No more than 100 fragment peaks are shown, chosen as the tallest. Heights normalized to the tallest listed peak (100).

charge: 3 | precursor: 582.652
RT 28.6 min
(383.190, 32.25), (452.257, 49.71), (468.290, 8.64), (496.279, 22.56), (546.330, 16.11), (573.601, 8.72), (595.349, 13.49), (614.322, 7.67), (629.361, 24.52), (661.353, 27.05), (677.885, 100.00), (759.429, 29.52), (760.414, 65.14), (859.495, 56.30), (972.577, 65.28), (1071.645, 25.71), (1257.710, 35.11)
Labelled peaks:
452.257 y13^3
496.279 internal PGEVL
546.330 y5
595.349 internal PGEVLV
629.361 y12^2
661.353 y6
677.885 y13^2
760.414 y7
859.495 y8
972.577 y9
1071.645 y10
1257.710 y12
Likeliest peptide: EVYPGEVLVVDKDGVK
Probability correct: 99%
Mods: none
Elemental formula: C79H128N18O26
Monoisotopic mass: 1744.9247 Da
Matched intensity: 85%
Bonds covered: 8 of 15
Observed mass: 1744.934 Da
Residues whose order the peaks leave open: E1-Y3, G5-E6, K12-K16

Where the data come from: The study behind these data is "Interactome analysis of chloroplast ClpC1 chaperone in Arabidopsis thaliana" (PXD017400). Sample organism: Arabidopsis thaliana. Sample conditions: material: rosette leaf, StrepTactin affinity eluate. The proteins underwent trypsin digestion. The data come from Q Exactive.